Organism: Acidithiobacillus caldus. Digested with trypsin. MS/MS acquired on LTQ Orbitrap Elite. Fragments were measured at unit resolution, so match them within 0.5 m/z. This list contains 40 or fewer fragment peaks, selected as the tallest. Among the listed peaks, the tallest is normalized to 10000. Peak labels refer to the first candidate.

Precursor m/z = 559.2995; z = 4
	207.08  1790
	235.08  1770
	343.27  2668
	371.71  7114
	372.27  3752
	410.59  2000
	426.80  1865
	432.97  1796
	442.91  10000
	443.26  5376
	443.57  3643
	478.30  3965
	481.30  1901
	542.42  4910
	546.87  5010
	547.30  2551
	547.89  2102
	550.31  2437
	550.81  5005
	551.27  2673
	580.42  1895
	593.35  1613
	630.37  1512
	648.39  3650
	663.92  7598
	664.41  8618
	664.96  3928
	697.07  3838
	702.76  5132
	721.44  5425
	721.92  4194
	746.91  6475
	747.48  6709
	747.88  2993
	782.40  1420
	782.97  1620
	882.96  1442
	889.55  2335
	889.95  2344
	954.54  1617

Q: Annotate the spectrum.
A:
y3: 343.27
y7^2+: 371.71
b8^2+ or y12-H2O^3+: 426.80
y12^3+: 432.97
y5: 542.42
y17^3+: 593.35
y12^2+: 648.39
b19^3+: 663.92
y20^3+: 702.76
b14^2+: 746.91
b15^2+: 782.40
y17^2+: 889.95

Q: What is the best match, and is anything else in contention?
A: {"KAQEPANLSHSTIDAEAKPVK": "confident, 99%"}

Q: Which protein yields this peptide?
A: Sec-independent protein translocase protein TatA (tatA, A0A1E7YMD3), residues 50 to 70.